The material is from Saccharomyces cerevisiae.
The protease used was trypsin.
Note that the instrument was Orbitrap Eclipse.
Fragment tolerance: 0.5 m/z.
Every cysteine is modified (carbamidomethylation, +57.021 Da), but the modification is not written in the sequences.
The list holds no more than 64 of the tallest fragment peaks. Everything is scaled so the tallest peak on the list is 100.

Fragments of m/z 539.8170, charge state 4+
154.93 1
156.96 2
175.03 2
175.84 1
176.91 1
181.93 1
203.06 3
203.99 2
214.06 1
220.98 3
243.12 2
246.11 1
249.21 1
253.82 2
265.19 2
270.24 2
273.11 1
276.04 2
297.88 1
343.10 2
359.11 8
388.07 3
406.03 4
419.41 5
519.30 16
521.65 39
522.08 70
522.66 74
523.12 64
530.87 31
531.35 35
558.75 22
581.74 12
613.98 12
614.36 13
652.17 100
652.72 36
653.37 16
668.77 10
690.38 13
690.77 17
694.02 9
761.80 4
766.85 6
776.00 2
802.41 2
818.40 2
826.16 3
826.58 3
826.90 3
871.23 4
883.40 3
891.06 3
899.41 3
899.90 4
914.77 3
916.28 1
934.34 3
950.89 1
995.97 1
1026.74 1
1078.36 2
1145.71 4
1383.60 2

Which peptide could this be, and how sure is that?
SDNVYLKLLVKLYTFLAR
Estimated confidence: 99%
Alternatives: none found

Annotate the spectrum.
652.17 y16³⁺, 690.77 y17³⁺, 614.36 y15³⁺, 668.77 y11²⁺, 694.02 b12²⁺, 359.11 y3, 1145.71 b10, 899.90 b15²⁺, 871.23 y14²⁺, 203.06 b2, 826.16 b14²⁺, 883.40 y7, 802.41 b7-H2O

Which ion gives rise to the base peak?
The peak at m/z 652.17 comes from y16³⁺, that is, the last 16 residues (NVYLKLLVKLYTFLAR), charge 3+.

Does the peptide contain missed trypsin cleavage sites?
Missed after K7 and K11; count 2.

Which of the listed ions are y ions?
y3, y7, y11, y14, y15, y16 and y17.